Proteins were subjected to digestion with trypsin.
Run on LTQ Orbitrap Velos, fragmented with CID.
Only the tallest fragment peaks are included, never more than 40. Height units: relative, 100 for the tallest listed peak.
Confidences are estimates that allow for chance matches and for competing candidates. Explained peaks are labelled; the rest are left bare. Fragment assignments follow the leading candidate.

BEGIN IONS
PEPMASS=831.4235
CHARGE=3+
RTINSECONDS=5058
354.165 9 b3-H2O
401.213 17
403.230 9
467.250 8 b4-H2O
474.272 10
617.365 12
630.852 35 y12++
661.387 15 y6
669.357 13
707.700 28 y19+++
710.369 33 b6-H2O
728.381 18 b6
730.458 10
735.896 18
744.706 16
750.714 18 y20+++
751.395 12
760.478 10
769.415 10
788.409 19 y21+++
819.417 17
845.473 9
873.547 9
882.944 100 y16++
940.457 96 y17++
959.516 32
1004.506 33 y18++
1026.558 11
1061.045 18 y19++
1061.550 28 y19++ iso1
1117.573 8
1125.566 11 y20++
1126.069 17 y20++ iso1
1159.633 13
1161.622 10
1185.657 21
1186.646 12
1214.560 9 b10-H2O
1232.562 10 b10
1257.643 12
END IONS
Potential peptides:
1. EIELKDPYEN[Deamidated]MGAQLVKEVASK (highly likely, 85%)
Modified residues: deamidation on N10
Elemental formula: C109H178N26O38S
Error: -1.2 ppm
Matched intensity: 64%
Precursor neutral mass: 2491.249 Da
Residues the ladder does not order: P7-N10, M11-V16, K17-K22